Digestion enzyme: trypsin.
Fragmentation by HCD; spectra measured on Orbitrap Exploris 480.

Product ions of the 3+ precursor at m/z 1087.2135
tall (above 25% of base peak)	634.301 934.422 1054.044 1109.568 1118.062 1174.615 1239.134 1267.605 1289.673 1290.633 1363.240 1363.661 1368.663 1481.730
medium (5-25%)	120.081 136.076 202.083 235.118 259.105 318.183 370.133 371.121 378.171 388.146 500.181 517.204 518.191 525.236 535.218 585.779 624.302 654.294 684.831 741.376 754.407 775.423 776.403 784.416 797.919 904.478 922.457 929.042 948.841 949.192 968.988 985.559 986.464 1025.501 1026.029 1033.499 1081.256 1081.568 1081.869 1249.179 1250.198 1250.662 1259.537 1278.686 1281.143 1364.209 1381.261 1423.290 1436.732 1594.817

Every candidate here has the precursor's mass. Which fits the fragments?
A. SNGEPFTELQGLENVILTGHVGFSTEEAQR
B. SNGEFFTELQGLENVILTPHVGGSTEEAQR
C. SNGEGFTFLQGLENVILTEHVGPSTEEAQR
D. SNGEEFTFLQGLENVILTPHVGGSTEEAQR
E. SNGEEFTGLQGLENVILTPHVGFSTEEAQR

SNGEFFTELQGLENVILTPHVGGSTEEAQR, choice B. Series b and y, matched ions: 4 for A, 23 for B, 4 for C, 20 for D and 4 for E.

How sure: fairly high, 90%
Assignments: y9 934.422, y10 1033.499, y11²⁺ 585.779, y12 1267.605, y12²⁺ 634.301, y13 1368.663, y13²⁺ 684.831, y14 1481.730, y14²⁺ 741.376, y15 1594.817, y15²⁺ 797.919, y17²⁺ 904.478, y18²⁺ 968.988, y20²⁺ 1054.044, y21²⁺ 1118.062, y22²⁺ 1174.615, y23²⁺ 1239.134, y24²⁺ 1289.673, y26²⁺ 1436.732, b2 202.083, b3 259.105, b4 388.146, b5 535.218, y21-NH3²⁺ 1109.568, y24-NH3²⁺ 1281.143, b4-H2O 370.133, b4-NH3 371.121, b5-H2O 517.204, b5-NH3 518.191, internal PH 235.118, internal EFFT 525.236, F immonium 120.081